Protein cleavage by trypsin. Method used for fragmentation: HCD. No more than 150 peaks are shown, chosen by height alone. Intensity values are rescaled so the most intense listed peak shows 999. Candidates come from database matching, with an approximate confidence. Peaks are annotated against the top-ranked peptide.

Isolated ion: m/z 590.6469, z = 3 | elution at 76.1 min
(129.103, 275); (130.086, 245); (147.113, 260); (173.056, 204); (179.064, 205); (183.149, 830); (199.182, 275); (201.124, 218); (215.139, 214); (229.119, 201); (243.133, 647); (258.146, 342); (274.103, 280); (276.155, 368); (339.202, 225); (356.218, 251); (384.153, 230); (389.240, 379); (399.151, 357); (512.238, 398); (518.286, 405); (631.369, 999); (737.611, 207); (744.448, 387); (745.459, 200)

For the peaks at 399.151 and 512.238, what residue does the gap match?
The separation is 113.087, consistent with leucine or isoleucine (L/I) at residue mass 113.084.

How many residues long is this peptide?
16 residues long.

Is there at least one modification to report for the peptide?
Yes, modified as follows: deamidation on N1.

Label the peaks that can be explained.
y1 (147.113); y2 (276.155); y3 (389.240); y4 (518.286); y5 (631.369); y6 (744.448); b2 (173.056); b4 (399.151); b5 (512.238); y1-H2O (129.103); y1-NH3 (130.086); y2-H2O (258.146); a3 (274.103); int DL-CO (201.124); int LE-CO (215.139); int DL (229.119); int LE (243.133); int PIQ (339.202); int LLE (356.218)

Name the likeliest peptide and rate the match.
N(deam)GEPIQTGDLLLEIEK
ID confidence: 95%

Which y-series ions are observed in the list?
y1, y2, y3, y4, y5 and y6.

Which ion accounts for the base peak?
mz=631.369; ion=y5; description=the last 5 residues (LEIEK), charge 1+

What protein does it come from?
Pyruvate carboxylase (pyc, Q9KWU4), residues 1132 to 1147.

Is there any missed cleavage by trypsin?
No.